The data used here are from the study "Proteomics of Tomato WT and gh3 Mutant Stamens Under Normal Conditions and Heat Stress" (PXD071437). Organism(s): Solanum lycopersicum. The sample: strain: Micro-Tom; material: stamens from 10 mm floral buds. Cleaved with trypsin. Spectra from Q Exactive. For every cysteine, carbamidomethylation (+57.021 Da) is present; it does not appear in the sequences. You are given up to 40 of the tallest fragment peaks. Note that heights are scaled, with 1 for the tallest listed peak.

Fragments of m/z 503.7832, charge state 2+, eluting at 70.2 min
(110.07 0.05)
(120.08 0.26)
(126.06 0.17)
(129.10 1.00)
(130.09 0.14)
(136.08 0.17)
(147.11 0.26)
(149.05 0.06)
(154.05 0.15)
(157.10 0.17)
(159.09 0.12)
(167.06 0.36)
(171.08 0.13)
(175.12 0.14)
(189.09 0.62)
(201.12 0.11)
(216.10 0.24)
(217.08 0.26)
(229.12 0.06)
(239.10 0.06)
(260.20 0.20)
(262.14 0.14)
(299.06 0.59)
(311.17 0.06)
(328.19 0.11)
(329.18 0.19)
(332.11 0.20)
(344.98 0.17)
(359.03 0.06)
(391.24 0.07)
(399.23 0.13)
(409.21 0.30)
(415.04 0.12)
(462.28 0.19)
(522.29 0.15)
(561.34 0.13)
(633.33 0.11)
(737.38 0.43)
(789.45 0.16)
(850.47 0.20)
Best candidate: GVISQIFDK (prob. 99%)
Elemental formula: C46H75N11O14 | Error: +2.3 ppm | Intensity explained: 41% | Backbone bonds with an ion: 6 of 8
Annotated peaks:
(110.07 0.05) <?>
(120.08 0.26) <imm. F>
(126.06 0.17) <?>
(129.10 1.00) <a2>
(130.09 0.14) <y1-NH3>
(136.08 0.17) <?>
(147.11 0.26) <y1>
(149.05 0.06) <?>
(154.05 0.15) <?>
(157.10 0.17) <b2>
(159.09 0.12) <?>
(167.06 0.36) <?>
(171.08 0.13) <?>
(175.12 0.14) <?>
(189.09 0.62) <?>
(201.12 0.11) <?>
(216.10 0.24) <?>
(217.08 0.26) <?>
(229.12 0.06) <?>
(239.10 0.06) <?>
(260.20 0.20) <?>
(262.14 0.14) <y2>
(299.06 0.59) <?>
(311.17 0.06) <int. ISQ-H2O>
(328.19 0.11) <?>
(329.18 0.19) <int. ISQ>
(332.11 0.20) <?>
(344.98 0.17) <?>
(359.03 0.06) <?>
(391.24 0.07) <?>
(399.23 0.13) <?>
(409.21 0.30) <y3>
(415.04 0.12) <?>
(462.28 0.19) <?>
(522.29 0.15) <y4>
(561.34 0.13) <?>
(633.33 0.11) <y5-NH3>
(737.38 0.43) <y6>
(789.45 0.16) <?>
(850.47 0.20) <y7>